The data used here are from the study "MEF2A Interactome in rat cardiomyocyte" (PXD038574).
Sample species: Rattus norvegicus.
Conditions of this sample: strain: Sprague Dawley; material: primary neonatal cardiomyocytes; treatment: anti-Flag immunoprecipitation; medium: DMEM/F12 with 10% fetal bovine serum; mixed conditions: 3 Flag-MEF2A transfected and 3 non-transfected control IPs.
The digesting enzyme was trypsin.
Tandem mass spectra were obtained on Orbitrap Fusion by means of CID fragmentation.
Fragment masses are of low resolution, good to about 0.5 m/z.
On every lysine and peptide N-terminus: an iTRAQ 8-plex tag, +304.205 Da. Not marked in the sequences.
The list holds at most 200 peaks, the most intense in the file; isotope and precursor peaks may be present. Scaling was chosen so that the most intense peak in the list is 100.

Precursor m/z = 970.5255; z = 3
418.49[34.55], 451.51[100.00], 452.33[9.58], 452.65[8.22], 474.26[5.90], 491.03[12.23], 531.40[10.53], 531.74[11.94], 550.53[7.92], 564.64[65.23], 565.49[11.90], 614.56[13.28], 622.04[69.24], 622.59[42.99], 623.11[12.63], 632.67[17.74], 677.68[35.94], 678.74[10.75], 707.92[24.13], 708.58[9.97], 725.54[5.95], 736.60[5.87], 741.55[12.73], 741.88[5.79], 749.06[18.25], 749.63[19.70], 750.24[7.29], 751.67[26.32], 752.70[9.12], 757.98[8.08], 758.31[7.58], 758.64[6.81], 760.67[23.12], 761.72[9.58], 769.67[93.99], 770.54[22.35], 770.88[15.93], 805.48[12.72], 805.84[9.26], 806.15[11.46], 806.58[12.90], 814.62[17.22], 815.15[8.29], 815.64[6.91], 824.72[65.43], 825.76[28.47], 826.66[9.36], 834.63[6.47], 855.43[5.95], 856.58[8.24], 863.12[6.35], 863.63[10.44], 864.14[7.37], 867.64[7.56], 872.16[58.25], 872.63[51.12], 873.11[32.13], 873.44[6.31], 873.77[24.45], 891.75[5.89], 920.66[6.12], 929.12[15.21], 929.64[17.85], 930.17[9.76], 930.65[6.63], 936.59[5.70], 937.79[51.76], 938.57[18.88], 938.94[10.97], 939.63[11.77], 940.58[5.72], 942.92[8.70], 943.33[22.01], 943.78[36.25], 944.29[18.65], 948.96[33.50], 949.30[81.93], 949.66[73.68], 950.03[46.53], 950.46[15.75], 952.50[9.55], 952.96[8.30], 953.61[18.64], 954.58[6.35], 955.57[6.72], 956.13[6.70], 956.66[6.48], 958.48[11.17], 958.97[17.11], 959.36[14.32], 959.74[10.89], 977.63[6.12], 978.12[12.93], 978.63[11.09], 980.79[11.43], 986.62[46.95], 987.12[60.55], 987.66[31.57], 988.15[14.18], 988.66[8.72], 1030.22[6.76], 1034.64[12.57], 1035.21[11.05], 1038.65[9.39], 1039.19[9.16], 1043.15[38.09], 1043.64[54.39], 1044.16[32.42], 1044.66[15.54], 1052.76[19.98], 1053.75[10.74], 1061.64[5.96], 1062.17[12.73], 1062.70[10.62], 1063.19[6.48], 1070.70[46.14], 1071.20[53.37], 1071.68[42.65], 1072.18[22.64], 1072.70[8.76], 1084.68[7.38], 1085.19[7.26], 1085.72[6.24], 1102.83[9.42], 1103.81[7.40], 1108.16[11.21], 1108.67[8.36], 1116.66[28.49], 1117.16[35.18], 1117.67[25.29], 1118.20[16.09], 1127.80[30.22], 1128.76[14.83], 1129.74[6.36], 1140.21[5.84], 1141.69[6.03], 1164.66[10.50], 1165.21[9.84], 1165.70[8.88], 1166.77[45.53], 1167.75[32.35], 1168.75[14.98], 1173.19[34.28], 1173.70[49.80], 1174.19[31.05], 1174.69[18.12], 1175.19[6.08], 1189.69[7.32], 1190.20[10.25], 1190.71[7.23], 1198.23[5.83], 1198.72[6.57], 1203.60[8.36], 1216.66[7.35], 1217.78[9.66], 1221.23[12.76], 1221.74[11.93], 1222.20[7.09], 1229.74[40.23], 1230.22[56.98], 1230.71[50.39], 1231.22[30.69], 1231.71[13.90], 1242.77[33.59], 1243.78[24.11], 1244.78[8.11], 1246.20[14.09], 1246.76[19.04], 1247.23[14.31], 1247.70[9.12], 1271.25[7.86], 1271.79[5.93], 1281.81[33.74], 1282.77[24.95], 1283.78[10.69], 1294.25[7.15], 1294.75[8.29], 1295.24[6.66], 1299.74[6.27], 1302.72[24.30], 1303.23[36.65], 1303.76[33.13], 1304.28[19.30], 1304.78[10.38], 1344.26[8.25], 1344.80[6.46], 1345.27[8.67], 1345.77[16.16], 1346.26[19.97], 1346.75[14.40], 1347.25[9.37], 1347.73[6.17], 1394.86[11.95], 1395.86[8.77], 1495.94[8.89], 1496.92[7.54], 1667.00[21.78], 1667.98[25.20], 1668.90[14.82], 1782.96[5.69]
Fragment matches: {"451.51": "y1", "564.64": "y2", "677.68": "y3", "824.72": "y4", "937.79": "y5", "1052.76": "y6", "1166.77": "y7", "1281.81": "y8", "1394.86": "y9", "1495.94": "y10", "1667.00": "y12", "891.75": "y13(2+)", "1070.70": "y16(2+)", "1189.69": "y18(2+)", "418.49": "b1", "632.67": "b3", "769.67": "b4", "980.79": "b6", "491.03": "b6(2+)", "1127.80": "b7", "1242.77": "b8", "622.04": "b8(2+)", "1299.74": "b9", "757.98": "b11(2+)", "814.62": "b12(2+)", "872.16": "b13(2+)", "929.12": "b14(2+)", "986.62": "b15(2+)", "1043.15": "b16(2+)", "1116.66": "b17(2+)", "1173.19": "b18(2+)", "1229.74": "b19(2+)", "956.13": "y14-H2O(2+)", "614.56": "b3-H2O", "751.67": "b4-H2O", "863.12": "b13-H2O(2+)", "977.63": "b15-H2O(2+)", "805.84": "y11(2+) or b12-H2O(2+)", "452.33": "y1+i", "565.49": "y2+i", "678.74": "y3+i", "752.70": "b4-H2O+i", "770.54": "b4+i", "825.76": "y4+i", "1053.75": "y6+i", "1128.76": "b7+i", "1167.75": "y7+i", "1243.78": "b8+i", "1282.77": "y8+i", "1395.86": "y9+i", "1667.98": "y12+i"}
Best match: IITHPNFN[+0.9840]GNTLDNDIM[+15.9949]LIK with an M+1 precursor
Match confidence: speculative
Competing matches: IITHPN[+0.9840]FN[+0.9840]GNTLDNDIM[+15.9949]LIK (speculative); IITHPNFN[+0.9840]GN[+0.9840]TLDNDIM[+15.9949]LIK (speculative)
Species: Sus scrofa | Precursor neutral mass: 2908.555 Da (M+1 peak)